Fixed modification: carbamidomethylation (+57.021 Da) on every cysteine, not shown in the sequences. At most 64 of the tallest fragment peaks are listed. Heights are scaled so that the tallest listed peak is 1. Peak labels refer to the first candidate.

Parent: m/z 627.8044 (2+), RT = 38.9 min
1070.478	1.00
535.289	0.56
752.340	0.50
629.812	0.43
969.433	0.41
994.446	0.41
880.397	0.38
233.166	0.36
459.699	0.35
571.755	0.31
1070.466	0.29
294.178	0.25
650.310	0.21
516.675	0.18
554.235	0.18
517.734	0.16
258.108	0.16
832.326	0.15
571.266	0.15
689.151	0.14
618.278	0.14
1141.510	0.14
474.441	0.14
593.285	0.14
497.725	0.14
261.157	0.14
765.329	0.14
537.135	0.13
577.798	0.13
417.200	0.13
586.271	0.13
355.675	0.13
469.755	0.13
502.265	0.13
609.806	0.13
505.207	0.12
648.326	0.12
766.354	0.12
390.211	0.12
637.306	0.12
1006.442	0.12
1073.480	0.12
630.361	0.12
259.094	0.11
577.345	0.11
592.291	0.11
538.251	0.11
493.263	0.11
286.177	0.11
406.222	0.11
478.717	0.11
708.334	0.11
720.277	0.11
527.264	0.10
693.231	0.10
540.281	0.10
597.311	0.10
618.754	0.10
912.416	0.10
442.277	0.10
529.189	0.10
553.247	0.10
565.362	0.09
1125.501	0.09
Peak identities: 294.18: y2 | 637.31: y5 | 752.34: y6 | 880.40: y7 | 994.45: y8 | 497.73: y8++ | 1141.51: y9 | 571.27: y9++ | 261.16: b2 | 618.28: b5 | 233.17: a2
Top candidate: LFNQDDDLFK [very strong]
Modifications: none | Precursor mass error: +1.1 ppm | Share of listed intensity explained: 23% | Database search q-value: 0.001 | Protein: Tryptophan halogenase superfamily protein (CCNA_02371, A0A0H3C9M7) | Position in protein: 429-438

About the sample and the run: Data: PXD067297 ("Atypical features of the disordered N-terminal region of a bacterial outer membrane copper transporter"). Derived from Caulobacter vibrioides NA1000. The sample: strain: NA1000; medium: PYE. The digest was prepared with trypsin. The peptides were measured on timsTOF Pro.